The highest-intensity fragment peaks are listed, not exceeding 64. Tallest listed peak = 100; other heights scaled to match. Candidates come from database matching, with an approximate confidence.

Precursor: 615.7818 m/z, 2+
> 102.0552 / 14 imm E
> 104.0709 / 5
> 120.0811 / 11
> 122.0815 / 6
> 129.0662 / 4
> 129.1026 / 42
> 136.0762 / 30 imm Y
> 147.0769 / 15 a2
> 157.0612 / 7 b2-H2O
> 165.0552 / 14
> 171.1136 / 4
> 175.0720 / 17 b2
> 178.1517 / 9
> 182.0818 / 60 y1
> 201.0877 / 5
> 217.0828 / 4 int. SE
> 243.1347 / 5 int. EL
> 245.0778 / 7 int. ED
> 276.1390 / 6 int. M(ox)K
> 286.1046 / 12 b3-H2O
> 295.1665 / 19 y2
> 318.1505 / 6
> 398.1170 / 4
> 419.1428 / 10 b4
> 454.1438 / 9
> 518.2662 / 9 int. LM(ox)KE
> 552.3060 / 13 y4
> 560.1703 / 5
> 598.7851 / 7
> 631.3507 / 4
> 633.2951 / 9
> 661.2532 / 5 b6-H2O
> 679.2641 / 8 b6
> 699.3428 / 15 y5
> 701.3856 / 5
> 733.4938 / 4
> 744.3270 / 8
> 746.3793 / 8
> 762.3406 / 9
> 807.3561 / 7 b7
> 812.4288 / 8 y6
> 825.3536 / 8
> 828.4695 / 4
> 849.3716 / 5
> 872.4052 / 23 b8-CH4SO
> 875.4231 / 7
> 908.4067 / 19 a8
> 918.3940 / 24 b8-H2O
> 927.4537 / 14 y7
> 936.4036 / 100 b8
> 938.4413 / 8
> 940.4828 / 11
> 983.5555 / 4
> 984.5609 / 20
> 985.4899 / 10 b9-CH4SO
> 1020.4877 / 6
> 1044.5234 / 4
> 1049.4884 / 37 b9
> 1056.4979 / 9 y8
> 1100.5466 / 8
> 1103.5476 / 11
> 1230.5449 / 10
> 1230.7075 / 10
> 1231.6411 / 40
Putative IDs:
  SSEDLM(ox)KELY: 99%
Calculated mass: 1229.5486 Da
Precursor error: +0.4 ppm
Backbone bonds with an ion: 8 of 9
Protein: ADP-ribosylation factor-binding protein GGA1 (GGA1, Q9UJY5)
Location: 244-253
Organism: Homo sapiens
Residues the ladder does not order: none

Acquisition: Organism(s): Homo sapiens. Data were acquired on peptides that had not been treated with a protease. Acquisition was done on Orbitrap Fusion Lumos.